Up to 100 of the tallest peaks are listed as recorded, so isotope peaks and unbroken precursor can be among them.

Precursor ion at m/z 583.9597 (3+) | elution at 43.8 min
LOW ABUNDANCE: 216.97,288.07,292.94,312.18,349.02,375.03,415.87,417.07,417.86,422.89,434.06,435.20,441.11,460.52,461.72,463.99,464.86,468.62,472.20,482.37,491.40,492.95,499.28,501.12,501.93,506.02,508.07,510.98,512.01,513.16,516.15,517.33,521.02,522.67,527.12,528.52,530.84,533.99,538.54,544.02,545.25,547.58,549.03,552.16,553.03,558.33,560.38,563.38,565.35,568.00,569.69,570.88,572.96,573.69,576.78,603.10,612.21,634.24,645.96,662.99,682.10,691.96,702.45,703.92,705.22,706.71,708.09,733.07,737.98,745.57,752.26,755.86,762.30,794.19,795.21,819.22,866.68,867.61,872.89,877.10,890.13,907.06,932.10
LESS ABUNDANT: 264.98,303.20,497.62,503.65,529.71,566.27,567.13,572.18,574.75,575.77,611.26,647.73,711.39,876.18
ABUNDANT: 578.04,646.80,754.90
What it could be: {"QISEAYDVLSDPQ(+0.98)KR": "probable"}
Modifications: deamidation on Q13 | Elemental formula: C75H120N20O28 | Calculated mass: 1748.8581 Da | Intensity explained: 37% | Bond coverage: 3 of 14 | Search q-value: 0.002 | Residues whose order the peaks leave open: Q1-I2, A5-R15
Marked peaks:
m/z 578.04: parent-H2O^3
m/z 646.80: y11^2
m/z 754.90: y13^2
m/z 611.26: y10^2 or b11^2
m/z 711.39: y12^2

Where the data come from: Proteins were digested with trypsin. Fragmentation technique: CID. MS2 resolution: low (0.5 m/z tolerance).